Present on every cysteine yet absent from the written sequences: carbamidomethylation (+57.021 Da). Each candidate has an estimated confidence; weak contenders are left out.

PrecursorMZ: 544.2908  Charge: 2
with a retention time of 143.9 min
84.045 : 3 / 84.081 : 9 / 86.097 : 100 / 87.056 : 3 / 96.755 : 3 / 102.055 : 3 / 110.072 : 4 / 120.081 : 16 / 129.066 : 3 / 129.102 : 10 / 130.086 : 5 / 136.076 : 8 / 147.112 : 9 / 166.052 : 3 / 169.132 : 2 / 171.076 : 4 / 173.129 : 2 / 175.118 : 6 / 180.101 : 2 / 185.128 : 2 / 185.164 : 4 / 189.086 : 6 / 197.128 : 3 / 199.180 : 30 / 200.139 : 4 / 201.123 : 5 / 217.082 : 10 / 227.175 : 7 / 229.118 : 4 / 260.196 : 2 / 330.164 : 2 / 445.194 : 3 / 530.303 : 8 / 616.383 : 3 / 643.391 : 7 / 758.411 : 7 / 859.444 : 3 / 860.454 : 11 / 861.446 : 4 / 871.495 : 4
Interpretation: TDLDINAVAR
Posterior probability: 0.99
PTMs: none; Formula: C45H78N14O17; Monoisotopic mass: 1086.5669 Da; Error: +0.1 ppm; Explained intensity: 51%; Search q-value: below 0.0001; Protein match: AAA+ ATPase domain-containing protein (TRIADDRAFT_30182, B3S6M8); Position in protein: 486-495; Measured neutral mass: 1086.567 Da; Residues whose order the peaks leave open: T1-D2, N6-A9
Annotated peaks:
84.045 : 3 [unknown] / 84.081 : 9 [unknown] / 86.097 : 100 [Imm-L/I] / 87.056 : 3 [Imm-N] / 96.755 : 3 [unknown] / 102.055 : 3 [unknown] / 110.072 : 4 [unknown] / 120.081 : 16 [unknown] / 129.066 : 3 [unknown] / 129.102 : 10 [unknown] / 130.086 : 5 [unknown] / 136.076 : 8 [unknown] / 147.112 : 9 [unknown] / 166.052 : 3 [unknown] / 169.132 : 2 [unknown] / 171.076 : 4 [unknown] / 173.129 : 2 [unknown] / 175.118 : 6 [y1] / 180.101 : 2 [unknown] / 185.128 : 2 [unknown] / 185.164 : 4 [unknown] / 189.086 : 6 [a2] / 197.128 : 3 [unknown] / 199.180 : 30 [unknown] / 200.139 : 4 [unknown] / 201.123 : 5 [internal DL-CO] / 217.082 : 10 [b2] / 227.175 : 7 [unknown] / 229.118 : 4 [internal DL] / 260.196 : 2 [unknown] / 330.164 : 2 [b3] / 445.194 : 3 [b4] / 530.303 : 8 [y5] / 616.383 : 3 [unknown] / 643.391 : 7 [y6] / 758.411 : 7 [y7] / 859.444 : 3 [unknown] / 860.454 : 11 [unknown] / 861.446 : 4 [unknown] / 871.495 : 4 [y8]

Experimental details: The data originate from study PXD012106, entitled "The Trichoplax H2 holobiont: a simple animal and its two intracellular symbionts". The biological source of the sample is Trichoplax sp. H2. Sample details: material: whole animals. The protease here was trypsin. The mass spectrometer used was Q Exactive, with HCD as the fragmentation method.